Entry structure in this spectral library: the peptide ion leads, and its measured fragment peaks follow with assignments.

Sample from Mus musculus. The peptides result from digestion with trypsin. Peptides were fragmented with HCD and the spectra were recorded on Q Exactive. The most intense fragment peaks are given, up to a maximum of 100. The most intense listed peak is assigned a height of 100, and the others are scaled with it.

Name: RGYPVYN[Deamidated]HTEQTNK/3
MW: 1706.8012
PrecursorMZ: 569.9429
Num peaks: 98
120.081 4
129.094 4
129.103 80 y1-H2O
129.129 3
130.087 25 y1-NH3
136.076 33 Imm-Y
143.119 3
147.113 37 y1
150.988 8
155.082 4
157.133 23
158.093 6
175.120 31
185.128 17
225.099 4
226.120 34
253.092 4
261.155 15 y2
279.096 3
284.199 4
286.990 4
299.239 3
331.210 3
362.203 4 y3
377.194 37 b3
385.703 15
418.241 17
420.205 8 y7-H2O^2
428.739 4
429.210 23 y7^2
466.246 6
480.736 6
494.733 19 b8^2
507.738 15
508.254 4
520.796 34
522.253 5
523.250 8 internal YPVY
526.240 4
536.253 5 b9-H2O^2
540.254 4
545.251 5 b9^2
545.325 8
545.764 5
547.273 5
549.618 3
552.263 7
553.257 5
555.265 4
557.932 16
558.259 14
560.254 15
560.772 5
563.940 74 p-H2O^3
573.316 32 b5
600.775 14 b10-H2O^2
609.777 20 b10^2
613.818 4
618.293 14
632.807 4
642.329 24
642.823 14
651.304 4
660.838 16
665.301 5 b11-NH3^2
673.812 17 b11^2
674.311 19 b11^2 iso1
689.291 4
696.862 30
697.337 15
701.837 4
702.329 6 y6-H2O
706.317 7
715.331 24 b12-H2O^2
720.353 19 y6
724.341 5 b12^2
732.853 12
736.374 17 b6
751.878 7
752.370 16
760.883 24
761.385 100
772.840 8 b13-NH3^2
773.350 14
781.355 13 b13^2
781.846 19
782.350 20
790.864 6
796.403 8
796.902 80
851.408 64 b7
857.407 6 y7
864.324 6
935.396 7
963.394 18
972.429 8 y8
988.456 5 b8
1714.516 5
Chance of being right: 99%